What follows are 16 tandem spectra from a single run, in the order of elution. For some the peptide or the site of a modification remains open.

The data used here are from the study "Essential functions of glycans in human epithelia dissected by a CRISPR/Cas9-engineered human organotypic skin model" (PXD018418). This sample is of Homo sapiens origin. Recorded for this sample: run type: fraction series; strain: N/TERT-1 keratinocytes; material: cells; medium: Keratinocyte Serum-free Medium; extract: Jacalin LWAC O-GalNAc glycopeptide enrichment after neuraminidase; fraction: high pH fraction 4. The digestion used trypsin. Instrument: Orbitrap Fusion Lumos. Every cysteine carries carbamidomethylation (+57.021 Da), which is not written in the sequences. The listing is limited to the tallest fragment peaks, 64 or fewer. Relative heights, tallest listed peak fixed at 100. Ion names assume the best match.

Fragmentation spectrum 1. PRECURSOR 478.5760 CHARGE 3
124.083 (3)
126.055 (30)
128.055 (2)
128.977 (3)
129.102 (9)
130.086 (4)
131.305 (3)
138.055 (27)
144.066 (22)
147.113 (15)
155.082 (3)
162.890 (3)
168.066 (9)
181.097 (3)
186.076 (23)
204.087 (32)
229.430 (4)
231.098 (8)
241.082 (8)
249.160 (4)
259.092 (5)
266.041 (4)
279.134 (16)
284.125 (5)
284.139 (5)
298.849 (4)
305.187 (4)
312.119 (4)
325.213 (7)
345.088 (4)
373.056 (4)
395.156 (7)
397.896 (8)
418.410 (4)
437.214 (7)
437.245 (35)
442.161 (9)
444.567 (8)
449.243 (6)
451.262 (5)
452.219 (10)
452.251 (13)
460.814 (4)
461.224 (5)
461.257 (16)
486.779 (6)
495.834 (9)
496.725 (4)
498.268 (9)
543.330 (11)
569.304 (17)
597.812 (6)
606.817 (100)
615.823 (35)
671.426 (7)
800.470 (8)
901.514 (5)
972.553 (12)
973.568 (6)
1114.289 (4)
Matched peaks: 129.10 is y1-H2O+; 130.09 is y1-NH3+; 138.06 is HexNAc fragment; 144.07 is HexNAc fragment; 147.11 is y1+; 168.07 is HexNAc-2H2O; 186.08 is HexNAc-H2O; 204.09 is HexNAc; 231.10 is a2+; 241.08 is b2-H2O+; 259.09 is b2+; 312.12 is b3-H2O+; 451.26 is y7++; 486.78 is y8++; 543.33 is y4+; 615.82 is Y0++; 671.43 is y5+; 800.47 is y6+; 901.51 is y7+; 972.55 is y8+
Likeliest peptide: EEAT[Glycan:O-HexNAc1]EKPWLK
Conf.: 90%
Modifications: O-linked sugar of composition HexNAc1 on T4; Molecular formula: C64H100N14O23; Precursor mass error: -1.7 ppm; Cleavages seen: 6 of 9; Taxon: Homo sapiens; Order taken from the database: P7-L9

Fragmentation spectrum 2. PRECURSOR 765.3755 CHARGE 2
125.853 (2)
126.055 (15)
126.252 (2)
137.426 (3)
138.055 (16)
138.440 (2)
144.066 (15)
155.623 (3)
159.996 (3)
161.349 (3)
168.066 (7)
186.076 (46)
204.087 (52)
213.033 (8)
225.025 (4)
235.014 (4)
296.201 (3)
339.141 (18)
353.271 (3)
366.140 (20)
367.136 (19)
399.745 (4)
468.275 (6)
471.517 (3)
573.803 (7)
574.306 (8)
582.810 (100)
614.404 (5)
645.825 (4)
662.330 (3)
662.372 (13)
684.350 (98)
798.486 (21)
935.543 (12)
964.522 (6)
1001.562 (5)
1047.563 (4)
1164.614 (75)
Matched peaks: no ion series assigned
Likeliest peptide: unassigned

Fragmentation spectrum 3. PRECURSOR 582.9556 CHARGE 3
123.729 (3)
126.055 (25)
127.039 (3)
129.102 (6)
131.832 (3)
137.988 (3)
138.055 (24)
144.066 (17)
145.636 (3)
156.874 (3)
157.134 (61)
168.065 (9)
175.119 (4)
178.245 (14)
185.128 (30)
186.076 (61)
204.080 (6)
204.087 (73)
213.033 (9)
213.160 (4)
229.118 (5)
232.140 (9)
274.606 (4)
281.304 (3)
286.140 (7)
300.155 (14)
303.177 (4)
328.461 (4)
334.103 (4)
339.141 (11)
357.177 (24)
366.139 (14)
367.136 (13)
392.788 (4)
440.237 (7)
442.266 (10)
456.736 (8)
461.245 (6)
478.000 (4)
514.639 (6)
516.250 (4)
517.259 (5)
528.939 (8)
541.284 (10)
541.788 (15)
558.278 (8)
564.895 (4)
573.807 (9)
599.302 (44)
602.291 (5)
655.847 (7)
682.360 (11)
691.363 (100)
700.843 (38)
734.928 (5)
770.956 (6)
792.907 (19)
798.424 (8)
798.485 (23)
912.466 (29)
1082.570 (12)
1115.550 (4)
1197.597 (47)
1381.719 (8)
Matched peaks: 138.06 is HexNAc fragment; 144.07 is HexNAc fragment; 157.13 is a2+; 168.07 is HexNAc-2H2O; 175.12 is y1+; 185.13 is b2+; 186.08 is HexNAc-H2O; 204.09 is HexNAc; 229.12 is LD internal; 232.14 is y2+; 286.14 is LDG internal; 300.16 is b3+; 303.18 is y3+; 357.18 is b4+; 366.14 is HexHexNAc; 440.24 is y4+; 456.74 is y9++; 461.25 is Y0+++; 528.94 is Y1+++; 541.28 is y5+; 541.79 is y11++; 599.30 is y12++; 655.85 is y13++; 691.36 is Y0++; 792.91 is Y1++; 798.42 is y8+; 912.47 is y9+; 1082.57 is y11+; 1197.60 is y12+; 1381.72 is Y0+
Likeliest peptide: ALDGINSGITHAGR + O-linked sugar of composition HexNAc1Hex1 (+365.132 Da) (site open)
Conf.: 90%

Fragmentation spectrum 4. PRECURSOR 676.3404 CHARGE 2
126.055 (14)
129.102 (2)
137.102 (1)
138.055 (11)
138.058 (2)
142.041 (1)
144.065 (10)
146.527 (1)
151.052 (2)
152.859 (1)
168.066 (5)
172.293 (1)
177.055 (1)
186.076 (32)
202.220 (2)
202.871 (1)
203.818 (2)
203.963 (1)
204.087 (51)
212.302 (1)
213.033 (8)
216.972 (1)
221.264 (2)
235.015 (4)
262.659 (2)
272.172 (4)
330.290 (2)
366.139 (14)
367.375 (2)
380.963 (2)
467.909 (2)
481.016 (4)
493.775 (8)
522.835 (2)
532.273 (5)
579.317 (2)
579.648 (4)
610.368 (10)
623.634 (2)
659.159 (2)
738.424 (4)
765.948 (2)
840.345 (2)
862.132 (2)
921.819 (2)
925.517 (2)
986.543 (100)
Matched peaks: 138.06 is HexNAc fragment; 144.07 is HexNAc fragment; 168.07 is HexNAc-2H2O; 186.08 is HexNAc-H2O; 204.09 is HexNAc; 272.17 is y2+; 366.14 is HexHexNAc; 493.78 is Y0++; 610.37 is y5+; 738.42 is y6+; 986.54 is Y0+
Likeliest peptide: FT[Glycan:O-HexNAc1Hex1]QPLQPR
Conf.: 90%
Modifications: O-linked sugar of composition HexNAc1Hex1 on T2; Molecular formula: C59H94N14O22; Precursor mass error: -0.3 ppm; Cleavages seen: 3 of 7; Taxon: Homo sapiens; Order taken from the database: F1-T2, P4-Q6, P7-R8

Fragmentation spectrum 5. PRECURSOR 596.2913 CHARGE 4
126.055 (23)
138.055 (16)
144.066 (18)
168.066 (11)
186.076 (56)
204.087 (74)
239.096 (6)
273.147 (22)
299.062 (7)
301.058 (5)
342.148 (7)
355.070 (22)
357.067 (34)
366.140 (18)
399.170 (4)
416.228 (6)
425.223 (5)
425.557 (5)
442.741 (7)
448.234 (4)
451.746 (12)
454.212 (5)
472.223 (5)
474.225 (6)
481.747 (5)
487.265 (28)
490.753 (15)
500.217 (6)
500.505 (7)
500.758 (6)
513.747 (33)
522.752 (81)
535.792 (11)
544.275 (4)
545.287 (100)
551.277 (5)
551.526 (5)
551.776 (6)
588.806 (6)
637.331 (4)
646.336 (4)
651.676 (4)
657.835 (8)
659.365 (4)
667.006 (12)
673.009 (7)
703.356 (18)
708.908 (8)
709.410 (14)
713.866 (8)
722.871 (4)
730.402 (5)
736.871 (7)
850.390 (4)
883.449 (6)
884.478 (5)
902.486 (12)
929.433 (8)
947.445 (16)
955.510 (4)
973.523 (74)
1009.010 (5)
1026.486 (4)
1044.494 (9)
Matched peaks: 138.06 is HexNAc fragment; 144.07 is HexNAc fragment; 168.07 is HexNAc-2H2O; 186.08 is HexNAc-H2O; 204.09 is HexNAc; 273.15 is y4++; 342.15 is PPM[Oxidation] internal; 366.14 is HexHexNAc; 399.17 is PPM[Oxidation]G internal; 416.23 is b8++; 442.74 is b9-H2O++; 448.23 is y3+; 451.75 is b9++; 472.22 is TPLC internal; 474.23 is y8++; 487.27 is b10++; 490.75 is y9-CH4SO++; 500.22 is PPM[Oxidation]GT internal; 513.75 is y9-H2O++; 522.75 is y9++; 535.79 is b11++; 545.29 is y4+; 646.34 is y5+; 657.84 is b13++; 659.37 is b6+; 673.01 is Y0+++; 703.36 is y6+; 730.40 is b7+; 736.87 is b15++; 850.39 is y7+; 883.45 is y8-CH4SO+; 884.48 is b9-H2O+; 902.49 is b9+; 929.43 is y8-H2O+; 947.45 is y8+; 955.51 is b10-H2O+; 973.52 is b10+; 1009.01 is Y0++; 1026.49 is y9-H2O+; 1044.49 is y9+
Likeliest peptide: LSLHHAATAAPPM[Oxidation]GTPLCR + O-linked sugar of composition HexNAc1Hex1 (+365.132 Da) (site open)
Conf.: 90%

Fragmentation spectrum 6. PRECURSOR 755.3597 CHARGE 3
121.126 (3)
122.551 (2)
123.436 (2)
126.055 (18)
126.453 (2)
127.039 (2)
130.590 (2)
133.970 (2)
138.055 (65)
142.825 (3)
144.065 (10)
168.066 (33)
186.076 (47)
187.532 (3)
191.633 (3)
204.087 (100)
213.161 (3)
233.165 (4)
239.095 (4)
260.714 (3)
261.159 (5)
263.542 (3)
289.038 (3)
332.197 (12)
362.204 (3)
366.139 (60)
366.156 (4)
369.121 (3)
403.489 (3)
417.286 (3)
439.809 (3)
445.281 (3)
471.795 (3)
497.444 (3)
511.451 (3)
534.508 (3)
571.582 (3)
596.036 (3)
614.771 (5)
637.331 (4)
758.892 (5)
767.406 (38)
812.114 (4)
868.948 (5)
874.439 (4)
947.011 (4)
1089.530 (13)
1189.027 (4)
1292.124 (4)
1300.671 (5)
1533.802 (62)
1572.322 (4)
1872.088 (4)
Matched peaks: 138.06 is HexNAc fragment; 144.07 is HexNAc fragment; 168.07 is HexNAc-2H2O; 186.08 is HexNAc-H2O; 204.09 is HexNAc; 233.17 is a2+; 261.16 is b2+; 332.20 is b3+; 362.20 is y3+; 366.14 is HexHexNAc; 417.29 is a4+; 445.28 is b4+; 637.33 is y11++; 767.41 is Y0++; 868.95 is Y1++; 874.44 is y7+; 1089.53 is y9+; 1300.67 is b11+; 1533.80 is Y0+
Likeliest peptide: IFAISQQQQQQSK with O-linked sugar of composition HexNAc2Hex2 (+730.264 Da); the site is not settled
Conf.: 90%

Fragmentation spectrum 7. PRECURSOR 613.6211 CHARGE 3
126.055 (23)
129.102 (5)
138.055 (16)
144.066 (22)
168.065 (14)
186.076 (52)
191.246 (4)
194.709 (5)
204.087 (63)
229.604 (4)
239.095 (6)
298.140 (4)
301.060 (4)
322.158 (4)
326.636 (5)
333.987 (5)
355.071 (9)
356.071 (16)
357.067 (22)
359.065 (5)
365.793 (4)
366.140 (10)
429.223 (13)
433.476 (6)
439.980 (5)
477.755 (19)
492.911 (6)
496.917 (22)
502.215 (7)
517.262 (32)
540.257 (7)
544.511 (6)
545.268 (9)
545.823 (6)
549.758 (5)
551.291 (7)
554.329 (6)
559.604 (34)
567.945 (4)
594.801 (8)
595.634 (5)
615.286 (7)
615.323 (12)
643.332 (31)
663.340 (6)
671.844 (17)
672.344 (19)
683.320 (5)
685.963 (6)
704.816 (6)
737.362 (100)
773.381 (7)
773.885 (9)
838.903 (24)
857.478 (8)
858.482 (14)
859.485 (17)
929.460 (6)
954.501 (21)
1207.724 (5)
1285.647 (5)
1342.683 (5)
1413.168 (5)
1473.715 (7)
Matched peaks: 138.06 is HexNAc fragment; 144.07 is HexNAc fragment; 168.07 is HexNAc-2H2O; 186.08 is HexNAc-H2O; 204.09 is HexNAc; 366.14 is HexHexNAc; 429.22 is y8++; 477.76 is y9++; 502.22 is b5-H2O+; 545.27 is y5+; 551.29 is y10++; 559.60 is Y1+++; 594.80 is y11++; 643.33 is y12++; 663.34 is y13-NH3++; 671.84 is y13++; 672.34 is y13++ iso1; 737.36 is Y0++; 838.90 is Y1++; 929.46 is b9+; 954.50 is y9+; 1285.65 is y12+; 1342.68 is y13+; 1473.72 is Y0+
Likeliest peptide: MGPSFPSPKPGSER + O-linked sugar of composition HexNAc1Hex1 (+365.132 Da) (site open)
Conf.: 90%

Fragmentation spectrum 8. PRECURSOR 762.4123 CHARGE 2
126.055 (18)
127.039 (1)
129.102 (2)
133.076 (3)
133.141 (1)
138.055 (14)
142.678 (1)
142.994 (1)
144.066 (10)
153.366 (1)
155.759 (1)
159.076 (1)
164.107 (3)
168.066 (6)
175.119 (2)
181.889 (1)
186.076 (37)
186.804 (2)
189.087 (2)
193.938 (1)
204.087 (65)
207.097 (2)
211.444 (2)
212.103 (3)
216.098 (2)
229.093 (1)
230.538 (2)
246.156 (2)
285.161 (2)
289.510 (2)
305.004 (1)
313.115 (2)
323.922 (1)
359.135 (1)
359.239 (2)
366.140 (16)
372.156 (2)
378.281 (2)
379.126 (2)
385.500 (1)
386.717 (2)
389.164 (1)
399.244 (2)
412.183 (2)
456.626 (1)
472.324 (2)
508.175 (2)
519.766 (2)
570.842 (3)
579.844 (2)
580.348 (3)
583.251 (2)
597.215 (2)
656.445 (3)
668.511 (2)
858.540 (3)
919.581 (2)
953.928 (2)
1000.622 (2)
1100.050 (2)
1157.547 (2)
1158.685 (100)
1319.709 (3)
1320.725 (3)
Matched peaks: 138.06 is HexNAc fragment; 144.07 is HexNAc fragment; 159.08 is b2+; 168.07 is HexNAc-2H2O; 175.12 is y1+; 186.08 is HexNAc-H2O; 204.09 is HexNAc; 212.10 is b3-H2O+; 246.16 is y2+; 359.24 is y3+; 366.14 is HexHexNAc; 472.32 is y4+; 579.84 is Y0++; 580.35 is Y0++ iso1; 656.45 is y6+; 858.54 is y8+; 1000.62 is y10+; 1158.69 is Y0+
Likeliest peptide: ASAATTAILIAR, carrying O-linked sugar of composition HexNAc1Hex1 (+365.132 Da) at an undetermined site
Conf.: 90%

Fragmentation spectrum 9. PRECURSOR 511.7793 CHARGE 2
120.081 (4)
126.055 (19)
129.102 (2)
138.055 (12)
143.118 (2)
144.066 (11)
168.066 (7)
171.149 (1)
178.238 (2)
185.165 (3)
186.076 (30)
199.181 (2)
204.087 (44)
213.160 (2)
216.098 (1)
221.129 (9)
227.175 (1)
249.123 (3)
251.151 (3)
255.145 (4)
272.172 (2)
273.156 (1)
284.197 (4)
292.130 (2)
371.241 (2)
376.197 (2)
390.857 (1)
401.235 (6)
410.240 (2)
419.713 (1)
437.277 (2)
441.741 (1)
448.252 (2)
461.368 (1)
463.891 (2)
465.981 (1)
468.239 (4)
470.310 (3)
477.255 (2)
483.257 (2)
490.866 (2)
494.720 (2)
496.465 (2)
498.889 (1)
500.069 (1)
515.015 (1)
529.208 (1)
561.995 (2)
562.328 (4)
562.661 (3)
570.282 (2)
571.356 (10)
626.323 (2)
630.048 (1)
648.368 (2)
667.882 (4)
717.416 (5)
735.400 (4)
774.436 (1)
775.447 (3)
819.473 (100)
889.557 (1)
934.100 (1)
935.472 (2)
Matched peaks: 120.08 is immonium F; 138.06 is HexNAc fragment; 144.07 is HexNAc fragment; 168.07 is HexNAc-2H2O; 186.08 is HexNAc-H2O; 204.09 is HexNAc; 221.13 is a2+; 249.12 is b2+; 255.15 is y2-NH3+; 272.17 is y2+; 371.24 is y3+; 410.24 is Y0++; 470.31 is y4+; 571.36 is y5+; 819.47 is Y0+
Likeliest peptide: TFTVVPR and O-linked sugar of composition HexNAc1 (+203.079 Da), position not fixed by the fragments
Conf.: 90%

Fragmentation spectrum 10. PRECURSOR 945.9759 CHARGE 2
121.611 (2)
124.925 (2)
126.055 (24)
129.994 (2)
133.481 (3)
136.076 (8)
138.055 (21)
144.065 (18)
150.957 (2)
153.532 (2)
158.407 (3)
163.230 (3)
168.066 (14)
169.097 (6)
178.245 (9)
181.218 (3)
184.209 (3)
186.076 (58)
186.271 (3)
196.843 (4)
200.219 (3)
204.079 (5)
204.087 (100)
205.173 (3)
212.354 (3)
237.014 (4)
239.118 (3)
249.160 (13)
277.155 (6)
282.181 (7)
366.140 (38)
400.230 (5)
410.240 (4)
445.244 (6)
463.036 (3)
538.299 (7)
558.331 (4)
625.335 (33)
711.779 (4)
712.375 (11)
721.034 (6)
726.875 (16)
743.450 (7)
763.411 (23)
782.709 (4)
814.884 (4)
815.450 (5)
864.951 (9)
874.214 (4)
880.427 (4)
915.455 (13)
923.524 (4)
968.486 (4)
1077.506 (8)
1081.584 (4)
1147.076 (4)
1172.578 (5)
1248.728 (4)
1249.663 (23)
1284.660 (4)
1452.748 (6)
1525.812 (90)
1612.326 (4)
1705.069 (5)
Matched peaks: no ion series assigned
Likeliest peptide: no reliable match

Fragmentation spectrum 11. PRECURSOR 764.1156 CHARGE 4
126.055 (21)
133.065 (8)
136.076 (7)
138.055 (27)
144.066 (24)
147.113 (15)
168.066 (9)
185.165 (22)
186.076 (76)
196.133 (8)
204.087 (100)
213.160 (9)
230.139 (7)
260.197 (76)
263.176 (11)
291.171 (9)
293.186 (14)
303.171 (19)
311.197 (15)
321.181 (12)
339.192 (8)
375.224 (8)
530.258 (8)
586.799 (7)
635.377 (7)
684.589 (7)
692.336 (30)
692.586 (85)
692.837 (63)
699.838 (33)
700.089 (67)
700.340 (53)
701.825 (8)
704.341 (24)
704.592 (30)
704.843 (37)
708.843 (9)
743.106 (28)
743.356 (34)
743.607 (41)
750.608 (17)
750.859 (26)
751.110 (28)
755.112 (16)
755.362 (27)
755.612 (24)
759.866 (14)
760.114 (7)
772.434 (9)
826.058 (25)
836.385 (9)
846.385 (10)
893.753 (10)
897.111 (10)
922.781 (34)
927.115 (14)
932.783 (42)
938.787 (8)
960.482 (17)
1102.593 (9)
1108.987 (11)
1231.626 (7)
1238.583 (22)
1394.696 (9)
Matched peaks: no ion series assigned
Likeliest peptide: unassigned

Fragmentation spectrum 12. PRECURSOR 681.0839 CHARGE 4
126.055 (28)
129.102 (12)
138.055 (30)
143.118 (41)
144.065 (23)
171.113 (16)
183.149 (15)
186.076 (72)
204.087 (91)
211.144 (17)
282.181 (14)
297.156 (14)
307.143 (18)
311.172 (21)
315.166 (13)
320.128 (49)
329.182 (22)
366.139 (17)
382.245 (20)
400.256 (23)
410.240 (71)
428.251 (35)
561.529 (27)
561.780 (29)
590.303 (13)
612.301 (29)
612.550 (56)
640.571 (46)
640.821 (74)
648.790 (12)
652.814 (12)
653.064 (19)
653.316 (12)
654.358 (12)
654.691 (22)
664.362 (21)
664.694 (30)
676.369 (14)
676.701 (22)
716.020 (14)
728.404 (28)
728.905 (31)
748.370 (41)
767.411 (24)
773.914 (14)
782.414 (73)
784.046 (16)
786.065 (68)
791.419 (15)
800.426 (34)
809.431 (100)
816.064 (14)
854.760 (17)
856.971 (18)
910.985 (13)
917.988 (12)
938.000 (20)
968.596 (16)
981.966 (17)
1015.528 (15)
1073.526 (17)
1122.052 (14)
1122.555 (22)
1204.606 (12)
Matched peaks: no ion series assigned
Likeliest peptide: no reliable match

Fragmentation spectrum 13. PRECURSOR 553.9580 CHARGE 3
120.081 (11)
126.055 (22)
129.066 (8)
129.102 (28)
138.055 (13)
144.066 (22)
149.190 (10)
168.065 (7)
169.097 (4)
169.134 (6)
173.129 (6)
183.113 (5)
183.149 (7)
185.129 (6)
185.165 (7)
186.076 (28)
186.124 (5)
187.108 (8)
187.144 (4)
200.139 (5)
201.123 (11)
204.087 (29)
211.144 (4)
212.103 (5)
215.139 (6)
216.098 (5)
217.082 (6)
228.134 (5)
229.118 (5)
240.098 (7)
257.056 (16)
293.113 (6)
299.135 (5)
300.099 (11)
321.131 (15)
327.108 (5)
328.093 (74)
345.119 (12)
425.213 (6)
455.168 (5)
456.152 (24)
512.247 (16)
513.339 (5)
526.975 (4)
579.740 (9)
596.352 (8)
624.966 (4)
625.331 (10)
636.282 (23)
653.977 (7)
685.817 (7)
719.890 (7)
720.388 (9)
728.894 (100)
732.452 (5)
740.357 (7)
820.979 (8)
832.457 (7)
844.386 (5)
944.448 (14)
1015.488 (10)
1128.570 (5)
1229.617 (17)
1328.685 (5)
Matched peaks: 120.08 is immonium F; 129.07 is AG internal; 138.06 is HexNAc fragment; 144.07 is HexNAc fragment; 168.07 is HexNAc-2H2O; 173.13 is VT-CO internal; 183.11 is VT-H2O internal; 185.13 is IA internal; 186.08 is HexNAc-H2O; 187.14 is TI-CO internal; 201.12 is VT internal; 204.09 is HexNAc; 211.14 is b2-NH3+; 215.14 is TI internal; 229.12 is DL internal; 425.21 is y3+; 512.25 is y4+; 513.34 is b5+; 625.33 is y5+; 728.89 is Y0++; 740.36 is y6+; 832.46 is b8+; 944.45 is y8+; 1015.49 is y9+; 1128.57 is y10+; 1229.62 is y11+; 1328.69 is y12+
Likeliest peptide: KVTIAGFDLSSYR, carrying O-linked sugar of composition HexNAc1 (+203.079 Da) at an undetermined site
Conf.: 90%

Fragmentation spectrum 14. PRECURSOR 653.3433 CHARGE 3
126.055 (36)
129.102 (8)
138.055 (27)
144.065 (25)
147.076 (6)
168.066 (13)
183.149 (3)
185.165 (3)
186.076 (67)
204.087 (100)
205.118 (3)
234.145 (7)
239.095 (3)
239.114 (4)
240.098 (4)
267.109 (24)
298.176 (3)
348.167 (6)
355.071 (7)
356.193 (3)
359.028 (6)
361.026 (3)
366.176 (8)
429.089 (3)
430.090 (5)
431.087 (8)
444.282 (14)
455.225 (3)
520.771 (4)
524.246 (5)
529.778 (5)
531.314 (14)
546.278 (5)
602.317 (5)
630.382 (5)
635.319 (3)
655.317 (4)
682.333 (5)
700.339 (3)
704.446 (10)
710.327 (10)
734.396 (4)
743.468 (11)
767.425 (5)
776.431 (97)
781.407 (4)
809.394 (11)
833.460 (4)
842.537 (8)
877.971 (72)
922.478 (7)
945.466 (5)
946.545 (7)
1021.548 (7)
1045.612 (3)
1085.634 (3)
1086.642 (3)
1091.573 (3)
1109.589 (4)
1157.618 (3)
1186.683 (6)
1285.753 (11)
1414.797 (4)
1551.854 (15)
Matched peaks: 129.10 is y1-H2O+; 138.06 is HexNAc fragment; 144.07 is HexNAc fragment; 168.07 is HexNAc-2H2O; 186.08 is HexNAc-H2O; 204.09 is HexNAc; 234.15 is y2+; 239.11 is a2+; 267.11 is b2+; 298.18 is SPL internal; 348.17 is b3-H2O+; 366.18 is b3+; 444.28 is y4+; 524.25 is b5+; 531.31 is y5+; 630.38 is y6+; 682.33 is a6+; 710.33 is b6+; 743.47 is y7+; 776.43 is Y0++; 809.39 is b7+; 842.54 is y8+; 877.97 is Y1++; 922.48 is b8+; 1021.55 is b9+; 1085.63 is y10+; 1086.64 is y10+ iso1; 1186.68 is y11+; 1285.75 is y12+; 1414.80 is y13+; 1551.85 is Y0+
Likeliest peptide: HEVTGWVLVSPLSK plus O-linked sugar of composition HexNAc2 (+406.159 Da), site not determined
Conf.: 90%

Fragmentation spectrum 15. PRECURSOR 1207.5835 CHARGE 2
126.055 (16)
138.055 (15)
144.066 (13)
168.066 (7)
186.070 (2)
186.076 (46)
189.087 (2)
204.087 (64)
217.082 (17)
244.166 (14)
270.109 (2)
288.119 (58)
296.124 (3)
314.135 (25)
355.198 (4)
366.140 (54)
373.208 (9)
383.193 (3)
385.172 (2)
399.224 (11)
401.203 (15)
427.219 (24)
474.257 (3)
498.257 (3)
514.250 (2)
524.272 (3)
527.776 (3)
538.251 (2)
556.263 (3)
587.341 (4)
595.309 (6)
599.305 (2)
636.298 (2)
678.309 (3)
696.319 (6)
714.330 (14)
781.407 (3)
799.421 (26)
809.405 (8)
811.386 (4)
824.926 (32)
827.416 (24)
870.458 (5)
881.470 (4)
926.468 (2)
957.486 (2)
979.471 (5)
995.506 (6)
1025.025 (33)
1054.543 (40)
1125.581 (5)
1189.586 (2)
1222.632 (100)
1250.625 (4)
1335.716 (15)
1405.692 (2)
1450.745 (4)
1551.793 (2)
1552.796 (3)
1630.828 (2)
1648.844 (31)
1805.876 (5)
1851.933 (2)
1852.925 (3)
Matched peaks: 138.06 is HexNAc fragment; 144.07 is HexNAc fragment; 168.07 is HexNAc-2H2O; 186.08 is HexNAc-H2O; 189.09 is a2+; 204.09 is HexNAc; 217.08 is b2+; 244.17 is y2+; 270.11 is b3-H2O+; 288.12 is b3+; 296.12 is PTD-H2O internal; 314.14 is PTD internal; 355.20 is y3-H2O+; 366.14 is HexHexNAc; 373.21 is y3+; 383.19 is b4-H2O+; 401.20 is b4+; 427.22 is LPTD internal; 474.26 is y4+; 498.26 is b5+; 524.27 is PTDLP internal; 527.78 is y10++; 556.26 is PDLTE internal; 587.34 is y5+; 595.31 is PTDLPA internal; 599.31 is b6+; 696.32 is b7-H2O+; 714.33 is b7+; 781.41 is y7-H2O+; 799.42 is y7+; 809.41 is b8-H2O+; 824.93 is y16++; 827.42 is b8+; 870.46 is y8+; 881.47 is y17++; 957.49 is y9+; 995.51 is b10+; 1025.03 is Y0++; 1054.54 is y10+; 1125.58 is y11+; 1222.63 is y12+; 1250.63 is b13+; 1335.72 is y13+; 1450.75 is y14+; 1551.79 is y15+; 1552.80 is y15+ iso1; 1630.83 is y16-H2O+; 1648.84 is y16+; 1805.88 is b18+
Likeliest peptide: SEALPTDLPAPSAPDLTEPK plus O-linked sugar of composition HexNAc1Hex1 (+365.132 Da), site not determined
Conf.: 90%

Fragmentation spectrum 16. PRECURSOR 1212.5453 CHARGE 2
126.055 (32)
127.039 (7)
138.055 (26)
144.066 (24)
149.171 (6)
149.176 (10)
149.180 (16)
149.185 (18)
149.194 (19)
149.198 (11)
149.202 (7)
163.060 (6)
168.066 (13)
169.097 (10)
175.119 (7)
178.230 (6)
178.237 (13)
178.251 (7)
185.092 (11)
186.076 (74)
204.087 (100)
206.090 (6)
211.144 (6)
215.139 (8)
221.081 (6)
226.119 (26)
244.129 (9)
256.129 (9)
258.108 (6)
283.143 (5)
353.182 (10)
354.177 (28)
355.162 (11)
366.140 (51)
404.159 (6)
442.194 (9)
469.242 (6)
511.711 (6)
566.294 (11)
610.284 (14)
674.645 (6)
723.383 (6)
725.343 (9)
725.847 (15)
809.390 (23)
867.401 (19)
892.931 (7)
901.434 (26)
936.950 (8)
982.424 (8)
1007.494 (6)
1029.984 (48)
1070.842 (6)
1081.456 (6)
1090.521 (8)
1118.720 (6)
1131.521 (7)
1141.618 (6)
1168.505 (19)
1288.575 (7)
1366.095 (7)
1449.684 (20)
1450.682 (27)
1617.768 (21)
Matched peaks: 138.06 is HexNAc fragment; 144.07 is HexNAc fragment; 168.07 is HexNAc-2H2O; 169.10 is AP internal; 175.12 is y1+; 185.09 is PS internal; 186.08 is HexNAc-H2O; 204.09 is HexNAc; 256.13 is APS internal; 258.11 is b3+; 353.18 is APSP internal; 355.16 is b4+; 366.14 is HexHexNAc; 442.19 is b5+; 566.29 is y4+; 610.28 is b7+; 725.34 is y11++; 725.85 is y11++ iso1; 809.39 is y13++; 867.40 is y6+; 901.43 is y15++; 936.95 is y16++; 982.42 is y7+; 1029.98 is Y0++; 1131.52 is Y1++; 1168.51 is y8+; 1449.68 is y11+; 1450.68 is y11+ iso1; 1617.77 is y13+
Likeliest peptide: GEAPS[Glycan:O-HexNAc1Hex1]PAPALWDWDYLDR
Conf.: 90%
Modifications: O-linked sugar of composition HexNAc1Hex1 on S5; Molecular formula: C109H154N24O39; Precursor mass error: -1.8 ppm; Cleavages seen: 10 of 17; Taxon: Homo sapiens; Order taken from the database: G1-E2, P6-A7, P8-L10, W13-D14, Y15-D17